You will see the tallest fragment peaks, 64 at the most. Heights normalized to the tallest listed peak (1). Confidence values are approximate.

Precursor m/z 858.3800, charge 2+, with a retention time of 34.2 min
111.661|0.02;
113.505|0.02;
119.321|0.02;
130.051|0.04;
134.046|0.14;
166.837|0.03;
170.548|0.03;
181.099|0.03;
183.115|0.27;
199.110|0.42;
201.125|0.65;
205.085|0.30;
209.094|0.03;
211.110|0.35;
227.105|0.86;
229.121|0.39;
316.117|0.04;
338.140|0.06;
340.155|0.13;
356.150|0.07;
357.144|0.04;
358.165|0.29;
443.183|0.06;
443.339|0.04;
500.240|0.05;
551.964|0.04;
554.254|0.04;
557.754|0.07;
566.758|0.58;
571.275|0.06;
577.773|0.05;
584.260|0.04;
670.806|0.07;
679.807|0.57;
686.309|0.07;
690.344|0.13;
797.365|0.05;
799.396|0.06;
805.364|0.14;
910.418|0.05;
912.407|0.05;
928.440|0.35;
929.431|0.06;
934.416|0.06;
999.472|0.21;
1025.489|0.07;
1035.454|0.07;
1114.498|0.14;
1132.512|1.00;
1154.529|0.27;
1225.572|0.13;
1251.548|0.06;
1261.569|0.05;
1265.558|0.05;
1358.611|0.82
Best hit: EVEPEPTEDKDLEAD (0.90)
Mods: none
Formula: C71H110N16O33
Calculated monoisotopic mass: 1714.7421 Da
Mass error: +1.9 ppm
Matched intensity: 83%
Backbone bonds with an ion: 11 of 14
Protein's organism: Homo sapiens
Observed mass: 1714.745 Da
Stretches of unproven order: E1-V2, D11-E13
Matched peaks: 134.046 is y1 | 181.099 is PT-H2O internal | 199.110 is PT internal | 201.125 is a2 | 205.085 is y2 | 209.094 is EP-H2O internal | 211.110 is b2-H2O | 227.105 is EP internal | 229.121 is b2 | 316.117 is y3-H2O | 338.140 is EPE-H2O internal | 340.155 is b3-H2O | 356.150 is EPE internal | 358.165 is b3 | 443.183 is PTED internal | 554.254 is PEPTE internal | 557.754 is y10-H2O++ | 566.758 is y10++ | 571.275 is PTEDK internal | 577.773 is b10++ | 584.260 is b5 | 670.806 is y12-H2O++ | 679.807 is y12++ | 686.309 is PTEDKD internal | 690.344 is y6 | 805.364 is y7 | 934.416 is y8 | 1035.454 is y9 | 1114.498 is y10-H2O | 1132.512 is y10 | 1154.529 is b10 | 1251.548 is b11-H2O | 1261.569 is y11 | 1358.611 is y12

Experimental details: The sample material stems from Homo sapiens. MS2 fragmentation method: HCD.